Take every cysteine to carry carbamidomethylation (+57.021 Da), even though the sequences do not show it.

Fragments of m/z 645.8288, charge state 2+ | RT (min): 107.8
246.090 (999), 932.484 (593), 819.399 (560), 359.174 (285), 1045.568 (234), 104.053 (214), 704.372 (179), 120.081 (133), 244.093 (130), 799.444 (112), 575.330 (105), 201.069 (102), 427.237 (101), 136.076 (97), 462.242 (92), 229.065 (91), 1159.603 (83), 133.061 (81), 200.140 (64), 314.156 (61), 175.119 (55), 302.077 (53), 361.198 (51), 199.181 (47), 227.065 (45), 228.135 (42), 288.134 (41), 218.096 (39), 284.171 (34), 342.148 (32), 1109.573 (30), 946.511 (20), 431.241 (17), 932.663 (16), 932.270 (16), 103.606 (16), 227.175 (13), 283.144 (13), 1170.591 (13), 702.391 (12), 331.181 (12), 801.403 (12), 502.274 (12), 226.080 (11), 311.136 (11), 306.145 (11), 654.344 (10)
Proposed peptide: MNIIDELTWR
P(correct): 99%
Other candidates: none found
Calculated monoisotopic mass: 1289.6438 Da
Matched intensity: 77%
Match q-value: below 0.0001
Protein match: Tyrosine--tRNA ligase (tyrS, A0A3S6QMR2)
Measured neutral mass: 1289.643 Da
Fragment ions: {"104.053": "immonium M", "175.119": "y1", "199.181": "int. II-CO", "200.140": "int. NI-CO", "218.096": "a2", "227.175": "int. II", "228.135": "int. NI", "229.065": "b2-NH3", "246.090": "b2", "288.134": "int. TW", "331.181": "a3", "342.148": "b3-NH3", "359.174": "b3", "361.198": "y2", "462.242": "y3", "575.330": "y4", "704.372": "y5", "819.399": "y6", "932.484": "y7", "1045.568": "y8", "1159.603": "y9"}

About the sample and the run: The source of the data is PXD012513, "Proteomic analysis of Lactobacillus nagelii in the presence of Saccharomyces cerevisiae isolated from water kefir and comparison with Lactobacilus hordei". Recorded for this sample: organism: Liquorilactobacillus hordei; strain: TMW 1.1822; material: whole culture cells; treatment: none (single culture); time: 10 hour; medium: water kefir medium. Digestion enzyme: trypsin. Instrument used: Q Exactive HF. Fragmentation used: HCD.